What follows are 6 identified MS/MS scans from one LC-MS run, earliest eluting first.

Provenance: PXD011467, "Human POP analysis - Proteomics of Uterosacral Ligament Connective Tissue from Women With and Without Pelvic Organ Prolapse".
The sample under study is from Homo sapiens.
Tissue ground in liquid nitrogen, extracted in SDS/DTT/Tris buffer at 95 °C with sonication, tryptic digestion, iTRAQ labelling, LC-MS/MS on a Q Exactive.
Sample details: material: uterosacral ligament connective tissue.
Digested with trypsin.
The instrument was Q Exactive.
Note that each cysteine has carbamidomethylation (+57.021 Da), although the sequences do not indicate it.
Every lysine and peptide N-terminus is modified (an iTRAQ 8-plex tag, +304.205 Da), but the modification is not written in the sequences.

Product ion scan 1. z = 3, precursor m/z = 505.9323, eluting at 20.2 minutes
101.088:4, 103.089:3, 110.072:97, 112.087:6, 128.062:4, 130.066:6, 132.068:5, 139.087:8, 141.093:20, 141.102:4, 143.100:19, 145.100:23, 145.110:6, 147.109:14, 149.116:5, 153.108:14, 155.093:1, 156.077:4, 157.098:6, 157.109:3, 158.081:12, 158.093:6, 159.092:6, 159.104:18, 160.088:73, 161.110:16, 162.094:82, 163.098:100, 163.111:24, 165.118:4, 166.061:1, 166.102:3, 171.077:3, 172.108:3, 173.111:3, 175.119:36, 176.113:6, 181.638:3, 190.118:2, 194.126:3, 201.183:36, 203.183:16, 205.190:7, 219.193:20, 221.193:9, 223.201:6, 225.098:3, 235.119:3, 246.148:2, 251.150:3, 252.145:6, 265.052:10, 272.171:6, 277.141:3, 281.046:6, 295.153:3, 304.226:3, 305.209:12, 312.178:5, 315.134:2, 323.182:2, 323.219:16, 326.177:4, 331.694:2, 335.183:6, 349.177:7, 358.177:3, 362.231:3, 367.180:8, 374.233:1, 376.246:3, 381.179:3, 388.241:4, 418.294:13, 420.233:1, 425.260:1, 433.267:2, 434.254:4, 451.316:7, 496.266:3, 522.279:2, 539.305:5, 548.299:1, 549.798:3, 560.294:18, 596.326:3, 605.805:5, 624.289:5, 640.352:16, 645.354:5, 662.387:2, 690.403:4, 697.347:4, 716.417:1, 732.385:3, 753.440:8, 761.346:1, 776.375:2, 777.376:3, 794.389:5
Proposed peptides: {"M[+15.9949]GDHLTNLHR with an M+2 precursor": "85%"}
Monoisotopic mass: 1512.7774 Da
Taxon: Homo sapiens
Marked peaks: 175.119 [y_1 +R], 312.178 [y_2 +H], 425.260 [y_3 +L], 539.305 [y_4 +N], 640.352 [y_5 +T], 753.440 [y_6 +L], 624.289 [b_3 +M[+15.9949]GD], 761.346 [b_4 +H], 381.179 [b_4 2+], 157.109 [y_1-H2O], 158.093 [y_1-NH3], 295.153 [y_2-NH3], 522.279 [y_4-NH3], 560.294 [b_3-CH4SO], 110.072 [H immonium], 112.087 [R-NH3 immonium]

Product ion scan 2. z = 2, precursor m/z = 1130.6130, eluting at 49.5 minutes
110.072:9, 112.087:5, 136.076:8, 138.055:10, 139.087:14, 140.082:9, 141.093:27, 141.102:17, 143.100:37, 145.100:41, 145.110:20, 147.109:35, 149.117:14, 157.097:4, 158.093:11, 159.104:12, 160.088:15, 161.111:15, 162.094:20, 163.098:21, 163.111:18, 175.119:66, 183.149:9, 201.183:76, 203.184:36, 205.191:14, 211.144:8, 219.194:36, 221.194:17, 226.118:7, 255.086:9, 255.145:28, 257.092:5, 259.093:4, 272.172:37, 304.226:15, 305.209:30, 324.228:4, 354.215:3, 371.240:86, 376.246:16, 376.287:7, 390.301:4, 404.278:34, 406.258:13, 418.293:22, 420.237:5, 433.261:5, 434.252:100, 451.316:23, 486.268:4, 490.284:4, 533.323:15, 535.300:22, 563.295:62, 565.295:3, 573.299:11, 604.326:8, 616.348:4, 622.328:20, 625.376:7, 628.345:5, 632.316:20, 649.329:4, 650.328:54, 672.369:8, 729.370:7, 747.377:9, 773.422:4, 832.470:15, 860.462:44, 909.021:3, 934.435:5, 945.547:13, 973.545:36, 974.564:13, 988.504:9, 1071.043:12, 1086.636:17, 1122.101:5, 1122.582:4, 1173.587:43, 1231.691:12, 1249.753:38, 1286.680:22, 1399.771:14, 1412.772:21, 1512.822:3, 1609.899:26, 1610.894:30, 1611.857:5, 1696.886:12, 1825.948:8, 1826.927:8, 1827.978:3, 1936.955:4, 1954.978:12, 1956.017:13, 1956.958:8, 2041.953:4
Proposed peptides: {"EESPLLIGQQSTVSDVPR with an M+1 precursor": "99%"}
Monoisotopic mass: 2258.2061 Da
Taxon: Homo sapiens
Marked peaks: 175.119 [y_1 +R], 272.172 [y_2 +P], 371.240 [y_3 +V], 486.268 [y_4 +D], 573.299 [y_5 +S], 672.369 [y_6 +V], 773.422 [y_7 +T], 988.504 [y_9 +QS], 1173.587 [y_11 +GQ], 1286.680 [y_12 +I], 1512.822 [y_14 +LL], 1609.899 [y_15 +P], 1825.948 [y_17 +ES], 434.252 [b_1 +E], 563.295 [b_2 +E], 650.328 [b_3 +S], 747.377 [b_4 +P], 860.462 [b_5 +L], 973.545 [b_6 +L], 1086.636 [b_7 +I], 1399.771 [b_10 +GQQ], 158.093 [y_1-NH3], 255.145 [y_2-NH3], 354.215 [y_3-NH3], 632.316 [b_3-H2O], 729.370 [b_4-H2O], 406.258 [a_1], 535.300 [a_2], 622.328 [a_3], 832.470 [a_5], 183.149 [internal PL-CO], 211.144 [internal PL], 324.228 [internal PLL], 112.087 [R-NH3 immonium], 1610.894 [y_15 isotope]

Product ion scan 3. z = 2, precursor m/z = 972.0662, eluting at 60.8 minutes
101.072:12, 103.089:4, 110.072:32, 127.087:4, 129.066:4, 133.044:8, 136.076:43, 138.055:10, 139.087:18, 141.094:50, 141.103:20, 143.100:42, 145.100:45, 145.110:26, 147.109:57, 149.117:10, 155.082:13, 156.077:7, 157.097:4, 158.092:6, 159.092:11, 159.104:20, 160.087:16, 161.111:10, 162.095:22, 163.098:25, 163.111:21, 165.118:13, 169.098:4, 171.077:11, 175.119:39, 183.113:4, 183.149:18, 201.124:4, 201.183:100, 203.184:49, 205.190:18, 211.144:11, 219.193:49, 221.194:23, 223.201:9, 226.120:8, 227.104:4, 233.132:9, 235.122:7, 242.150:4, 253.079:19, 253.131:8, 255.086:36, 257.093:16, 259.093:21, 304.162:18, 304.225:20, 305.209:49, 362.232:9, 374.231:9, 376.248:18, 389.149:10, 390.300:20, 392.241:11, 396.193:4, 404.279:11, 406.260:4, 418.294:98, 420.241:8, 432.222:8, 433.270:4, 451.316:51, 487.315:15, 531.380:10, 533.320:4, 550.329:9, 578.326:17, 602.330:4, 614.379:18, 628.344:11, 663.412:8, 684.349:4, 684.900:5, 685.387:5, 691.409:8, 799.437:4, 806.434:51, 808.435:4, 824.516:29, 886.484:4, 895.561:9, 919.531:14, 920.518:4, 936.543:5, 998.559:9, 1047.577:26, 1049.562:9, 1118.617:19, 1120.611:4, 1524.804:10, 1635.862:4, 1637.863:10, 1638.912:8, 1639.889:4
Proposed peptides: {"ICLDLQAPLYK with an M+1 precursor": "99%"}
Monoisotopic mass: 1941.1219 Da
Taxon: Homo sapiens
Marked peaks: 451.316 [y_1 +K], 614.379 [y_2 +Y], 824.516 [y_4 +PL], 895.561 [y_5 +A], 418.294 [b_1 +I], 578.326 [b_2 +C], 691.409 [b_3 +L], 806.434 [b_4 +D], 1047.577 [b_6 +LQ], 1118.617 [b_7 +A], 390.300 [a_1], 550.329 [a_2], 663.412 [a_3], 389.149 [internal CLD], 101.072 [Q immonium], 133.044 [C(cam) immonium], 136.076 [Y immonium]

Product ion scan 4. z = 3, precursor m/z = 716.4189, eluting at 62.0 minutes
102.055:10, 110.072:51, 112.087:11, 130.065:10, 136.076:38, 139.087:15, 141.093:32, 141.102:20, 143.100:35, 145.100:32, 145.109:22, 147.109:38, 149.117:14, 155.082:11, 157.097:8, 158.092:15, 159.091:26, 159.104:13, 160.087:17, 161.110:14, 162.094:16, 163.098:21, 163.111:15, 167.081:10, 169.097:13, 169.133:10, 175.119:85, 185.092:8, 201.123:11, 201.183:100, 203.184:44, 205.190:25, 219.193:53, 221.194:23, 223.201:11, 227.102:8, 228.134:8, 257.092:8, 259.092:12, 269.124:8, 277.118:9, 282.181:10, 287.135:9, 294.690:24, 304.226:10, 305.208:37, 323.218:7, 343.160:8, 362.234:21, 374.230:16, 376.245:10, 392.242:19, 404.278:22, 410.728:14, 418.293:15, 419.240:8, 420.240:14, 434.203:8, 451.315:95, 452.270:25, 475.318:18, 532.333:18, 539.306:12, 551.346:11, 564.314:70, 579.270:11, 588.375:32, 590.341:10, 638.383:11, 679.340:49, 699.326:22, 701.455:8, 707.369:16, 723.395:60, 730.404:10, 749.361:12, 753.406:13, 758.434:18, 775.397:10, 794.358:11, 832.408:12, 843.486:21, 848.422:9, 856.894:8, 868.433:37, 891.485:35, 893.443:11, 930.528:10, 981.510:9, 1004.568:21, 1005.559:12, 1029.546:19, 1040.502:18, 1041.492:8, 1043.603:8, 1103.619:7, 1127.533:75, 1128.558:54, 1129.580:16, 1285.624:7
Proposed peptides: {"FVGDPALVLNDIHK with an M+1 precursor": "99%"}
Monoisotopic mass: 2145.2407 Da
Taxon: Homo sapiens
Marked peaks: 451.315 [y_1 +K], 588.375 [y_2 +H], 294.690 [y_2 2+], 701.455 [y_3 +I], 930.528 [y_5 +ND], 1043.603 [y_6 +L], 551.346 [b_2 +FV], 723.395 [b_4 +GD], 891.485 [b_6 +PA], 1004.568 [b_7 +L], 1103.619 [b_8 +V], 110.072 [H immonium], 305.208 [intact tag]

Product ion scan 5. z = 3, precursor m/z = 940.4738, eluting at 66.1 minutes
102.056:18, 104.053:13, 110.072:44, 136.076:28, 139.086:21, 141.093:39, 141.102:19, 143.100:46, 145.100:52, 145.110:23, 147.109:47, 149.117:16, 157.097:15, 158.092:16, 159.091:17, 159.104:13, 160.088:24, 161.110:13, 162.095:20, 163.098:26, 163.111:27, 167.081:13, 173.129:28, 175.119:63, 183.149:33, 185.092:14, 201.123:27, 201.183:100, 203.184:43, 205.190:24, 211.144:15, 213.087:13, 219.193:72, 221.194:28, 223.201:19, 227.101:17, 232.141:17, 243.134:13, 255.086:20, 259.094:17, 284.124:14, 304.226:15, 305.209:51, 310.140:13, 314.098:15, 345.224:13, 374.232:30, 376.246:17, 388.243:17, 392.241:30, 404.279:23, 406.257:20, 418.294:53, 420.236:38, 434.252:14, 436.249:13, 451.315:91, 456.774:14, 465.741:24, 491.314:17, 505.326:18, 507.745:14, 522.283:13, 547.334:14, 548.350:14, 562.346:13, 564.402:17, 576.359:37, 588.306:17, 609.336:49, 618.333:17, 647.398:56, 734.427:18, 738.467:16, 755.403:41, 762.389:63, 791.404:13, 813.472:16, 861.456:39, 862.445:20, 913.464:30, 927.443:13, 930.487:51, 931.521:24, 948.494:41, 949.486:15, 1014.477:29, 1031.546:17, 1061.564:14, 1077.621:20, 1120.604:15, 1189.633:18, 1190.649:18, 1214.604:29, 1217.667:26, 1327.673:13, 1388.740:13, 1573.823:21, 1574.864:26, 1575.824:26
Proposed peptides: {"DGVADVSIEDSVISLSGDHCIIGR with an M+1 precursor": "99%"}
Monoisotopic mass: 2817.4121 Da
Taxon: Homo sapiens
Marked peaks: 175.119 [y_1 +R], 232.141 [y_2 +G], 345.224 [y_3 +I], 618.333 [y_5 +CI], 755.403 [y_6 +H], 927.443 [y_8 +GD], 1014.477 [y_9 +S], 507.745 [y_9 2+], 1214.604 [y_11 +SL], 1327.673 [y_12 +I], 420.236 [b_1 +D], 762.389 [b_5], 861.456 [b_6 +V], 948.494 [b_7 +S], 1061.564 [b_8 +I], 158.092 [y_1-NH3], 930.487 [b_7-H2O], 392.241 [a_1], 102.056 [E immonium], 110.072 [H immonium]

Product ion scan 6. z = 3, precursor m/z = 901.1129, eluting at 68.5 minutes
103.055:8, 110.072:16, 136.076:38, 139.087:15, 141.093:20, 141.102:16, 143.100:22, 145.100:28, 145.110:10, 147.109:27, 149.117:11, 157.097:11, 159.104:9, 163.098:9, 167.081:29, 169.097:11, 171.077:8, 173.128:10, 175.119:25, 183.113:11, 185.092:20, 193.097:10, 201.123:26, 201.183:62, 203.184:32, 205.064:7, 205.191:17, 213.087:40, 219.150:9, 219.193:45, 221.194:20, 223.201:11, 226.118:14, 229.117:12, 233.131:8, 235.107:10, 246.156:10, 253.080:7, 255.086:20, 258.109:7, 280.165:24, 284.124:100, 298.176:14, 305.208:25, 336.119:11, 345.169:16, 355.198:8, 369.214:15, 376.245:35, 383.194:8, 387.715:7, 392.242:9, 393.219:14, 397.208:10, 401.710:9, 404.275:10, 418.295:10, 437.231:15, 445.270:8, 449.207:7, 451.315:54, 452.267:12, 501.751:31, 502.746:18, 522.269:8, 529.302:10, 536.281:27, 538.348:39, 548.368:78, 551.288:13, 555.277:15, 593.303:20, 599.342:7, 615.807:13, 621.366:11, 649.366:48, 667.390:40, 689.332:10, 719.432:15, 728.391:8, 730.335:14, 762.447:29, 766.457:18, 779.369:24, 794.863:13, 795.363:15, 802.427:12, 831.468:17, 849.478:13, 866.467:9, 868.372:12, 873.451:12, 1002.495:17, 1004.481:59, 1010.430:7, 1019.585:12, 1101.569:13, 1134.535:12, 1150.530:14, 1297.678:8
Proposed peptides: {"ACLISLGYDIGNDPQGEAEFAR with an M+1 precursor": "98%"}
Monoisotopic mass: 2699.3168 Da
Taxon: Homo sapiens
Marked peaks: 175.119 [y_1 +R], 246.156 [y_2 +A], 393.219 [y_3 +F], 522.269 [y_4 +E], 593.303 [y_5 +A], 779.369 [y_7 +GE], 1004.481 [y_9 +PQ], 502.746 [y_9 2+], 376.245 [b_1 +A], 536.281 [b_2 +C], 649.366 [b_3 +L], 762.447 [b_4 +I], 849.478 [b_5 +S], 1019.585 [b_7 +LG], 1297.678 [b_9 +YD], 831.468 [b_5-H2O], 621.366 [a_3], 258.109 [internal GEA], 336.119 [internal GYD], 449.207 [internal LGYD], 136.076 [Y immonium]